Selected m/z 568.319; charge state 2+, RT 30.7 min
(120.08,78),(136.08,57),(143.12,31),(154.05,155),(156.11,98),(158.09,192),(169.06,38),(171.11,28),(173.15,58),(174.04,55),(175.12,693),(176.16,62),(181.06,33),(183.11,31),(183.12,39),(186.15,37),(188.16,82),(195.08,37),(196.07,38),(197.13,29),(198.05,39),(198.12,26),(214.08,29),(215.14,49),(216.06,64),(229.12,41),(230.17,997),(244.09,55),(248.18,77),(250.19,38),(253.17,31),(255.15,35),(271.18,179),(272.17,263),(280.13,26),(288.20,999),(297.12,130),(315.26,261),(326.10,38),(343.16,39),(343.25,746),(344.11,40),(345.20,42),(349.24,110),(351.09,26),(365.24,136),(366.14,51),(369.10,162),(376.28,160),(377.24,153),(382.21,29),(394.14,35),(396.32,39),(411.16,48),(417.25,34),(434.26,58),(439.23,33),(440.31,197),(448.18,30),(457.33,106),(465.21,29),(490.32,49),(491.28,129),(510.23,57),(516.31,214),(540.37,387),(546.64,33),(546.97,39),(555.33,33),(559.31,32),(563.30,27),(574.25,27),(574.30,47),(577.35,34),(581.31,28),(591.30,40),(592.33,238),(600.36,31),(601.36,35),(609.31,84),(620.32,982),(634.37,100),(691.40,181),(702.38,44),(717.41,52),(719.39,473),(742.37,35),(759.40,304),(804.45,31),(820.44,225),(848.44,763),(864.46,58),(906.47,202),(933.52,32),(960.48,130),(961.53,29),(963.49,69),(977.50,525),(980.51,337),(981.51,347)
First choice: (tmt)-FGGEVELR, probability 99%
Molecular formula: C48[13C]4H83N12[15N]O15
Calculated monoisotopic mass: 1134.6236 Da
Matched intensity: 52%
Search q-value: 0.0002
Taxon: Rattus norvegicus
Precursor neutral mass: 1134.623 Da
Residues the ladder does not order: none
Interpreted peaks: 120.08 = imm(F); 158.09 = y1-NH3; 175.12 = y1; 230.17 = intact tag; 244.09 = internal GGE; 271.18 = y2-NH3; 288.20 = y2; 343.16 = internal GGEV; 349.24 = a1; 377.24 = b1; 417.25 = y3; 434.26 = b2; 491.28 = b3; 516.31 = y4; 559.31 = precursor-H2O++; 592.33 = a4; 620.32 = b4; 691.40 = a5; 702.38 = y6; 719.39 = b5; 742.37 = y7-NH3; 759.40 = y7; 820.44 = a6; 848.44 = b6; 933.52 = a7; 961.53 = b7

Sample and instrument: Species of origin: Rattus norvegicus. Experimental condition: material: whole brain. Proteins were proteolysed with trypsin. The measurements used Orbitrap Fusion as the mass spectrometer and HCD for fragmentation.